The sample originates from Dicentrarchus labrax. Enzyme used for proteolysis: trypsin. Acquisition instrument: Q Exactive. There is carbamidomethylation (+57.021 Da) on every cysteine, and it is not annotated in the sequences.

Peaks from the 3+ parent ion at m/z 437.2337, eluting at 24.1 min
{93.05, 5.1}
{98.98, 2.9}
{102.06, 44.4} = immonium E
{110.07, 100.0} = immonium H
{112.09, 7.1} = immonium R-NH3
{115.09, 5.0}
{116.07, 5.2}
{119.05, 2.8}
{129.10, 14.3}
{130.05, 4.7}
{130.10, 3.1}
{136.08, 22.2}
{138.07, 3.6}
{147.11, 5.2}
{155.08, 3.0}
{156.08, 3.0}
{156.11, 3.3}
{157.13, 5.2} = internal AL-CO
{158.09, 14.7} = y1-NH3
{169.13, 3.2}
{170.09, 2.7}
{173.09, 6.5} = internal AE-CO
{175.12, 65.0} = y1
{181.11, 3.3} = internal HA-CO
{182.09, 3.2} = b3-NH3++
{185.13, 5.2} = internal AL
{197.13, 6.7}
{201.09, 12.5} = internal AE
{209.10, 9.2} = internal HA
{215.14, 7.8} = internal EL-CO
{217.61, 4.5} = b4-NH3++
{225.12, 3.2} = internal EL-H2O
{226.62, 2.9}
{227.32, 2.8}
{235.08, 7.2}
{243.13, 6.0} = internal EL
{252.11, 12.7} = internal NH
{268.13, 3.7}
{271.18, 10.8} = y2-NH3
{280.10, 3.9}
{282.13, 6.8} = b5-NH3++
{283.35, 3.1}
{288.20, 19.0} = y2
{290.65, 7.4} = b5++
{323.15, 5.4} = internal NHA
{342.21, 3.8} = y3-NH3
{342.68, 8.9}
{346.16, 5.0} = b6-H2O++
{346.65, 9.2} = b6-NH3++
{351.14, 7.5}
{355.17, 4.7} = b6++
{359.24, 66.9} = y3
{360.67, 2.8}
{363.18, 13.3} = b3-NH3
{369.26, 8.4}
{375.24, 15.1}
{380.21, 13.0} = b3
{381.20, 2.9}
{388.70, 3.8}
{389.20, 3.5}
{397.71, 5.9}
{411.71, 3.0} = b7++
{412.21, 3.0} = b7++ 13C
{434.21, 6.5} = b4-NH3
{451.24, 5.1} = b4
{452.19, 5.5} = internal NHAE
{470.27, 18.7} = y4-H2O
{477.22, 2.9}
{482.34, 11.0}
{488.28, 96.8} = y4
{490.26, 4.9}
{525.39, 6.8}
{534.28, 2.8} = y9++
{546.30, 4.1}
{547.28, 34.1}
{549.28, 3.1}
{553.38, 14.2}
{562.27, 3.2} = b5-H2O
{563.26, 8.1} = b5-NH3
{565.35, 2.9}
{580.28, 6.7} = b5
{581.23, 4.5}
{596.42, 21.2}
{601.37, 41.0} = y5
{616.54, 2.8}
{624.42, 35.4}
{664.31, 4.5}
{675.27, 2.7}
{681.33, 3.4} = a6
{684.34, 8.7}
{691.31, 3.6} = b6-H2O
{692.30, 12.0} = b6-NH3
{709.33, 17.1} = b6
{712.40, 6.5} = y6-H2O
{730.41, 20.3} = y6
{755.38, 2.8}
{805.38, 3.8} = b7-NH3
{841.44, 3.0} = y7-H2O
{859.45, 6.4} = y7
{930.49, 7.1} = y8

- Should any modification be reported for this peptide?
  Nope.

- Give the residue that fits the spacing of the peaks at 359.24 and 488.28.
  The gap is 129.04, which matches glutamate (E), residue mass 129.04.

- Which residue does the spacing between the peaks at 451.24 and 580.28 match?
  Here the gap is 129.04, a match for glutamate (E) with its residue mass of 129.04.

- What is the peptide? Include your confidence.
  KNHAEELEALR [very high, 99%]

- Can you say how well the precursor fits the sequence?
  The expected m/z is 437.2335, making the error +0.5 ppm.

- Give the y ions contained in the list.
  y1, y2, y3, y4, y5, y6, y7, y8 and y9.

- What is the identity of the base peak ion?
  Ion immonium H is the peak at m/z 110.07: the immonium ion of histidine.

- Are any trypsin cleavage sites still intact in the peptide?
  1 altogether: after K1.